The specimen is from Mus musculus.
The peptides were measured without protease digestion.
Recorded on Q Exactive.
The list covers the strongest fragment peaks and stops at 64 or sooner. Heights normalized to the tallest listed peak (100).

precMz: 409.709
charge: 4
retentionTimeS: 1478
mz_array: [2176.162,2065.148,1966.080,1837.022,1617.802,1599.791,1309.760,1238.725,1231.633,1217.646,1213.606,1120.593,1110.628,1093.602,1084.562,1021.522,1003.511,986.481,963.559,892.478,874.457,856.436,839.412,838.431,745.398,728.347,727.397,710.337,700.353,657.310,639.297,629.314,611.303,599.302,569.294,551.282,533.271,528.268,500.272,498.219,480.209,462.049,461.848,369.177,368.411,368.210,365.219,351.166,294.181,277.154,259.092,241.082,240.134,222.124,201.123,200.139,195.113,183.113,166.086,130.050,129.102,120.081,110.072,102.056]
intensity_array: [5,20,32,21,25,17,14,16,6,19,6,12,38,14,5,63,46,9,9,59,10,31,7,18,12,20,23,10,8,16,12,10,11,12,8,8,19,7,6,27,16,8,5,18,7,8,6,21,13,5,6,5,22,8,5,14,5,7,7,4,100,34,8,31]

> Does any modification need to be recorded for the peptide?
No modification to report.

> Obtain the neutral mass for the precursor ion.
First m/z − 1.00728, then × 4: 1634.807 Da.

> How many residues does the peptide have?
A total of 13 residues.

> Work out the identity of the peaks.
166.086 y1, 294.181 y2, 365.219 y3, 183.113 y3 2+, 892.478 y7, 1021.522 y8, 1120.593 y9, 277.154 y2-NH3, 727.397 y6-H2O, 1003.511 y8-H2O, 1231.633 y10-H2O, 240.134 b2-H2O, 369.177 b3-H2O, 498.219 b4-H2O, 102.056 a1, 528.268 internal FRSH, 110.072 H immonium, 120.081 F immonium

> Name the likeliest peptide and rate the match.
  EKEEVEFRSHAKF	99%

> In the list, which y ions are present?
y1, y2, y3, y7, y8 and y9.

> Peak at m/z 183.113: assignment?
It is y3 2+ at m/z 183.113: the last 3 residues (AKF), charge 2+.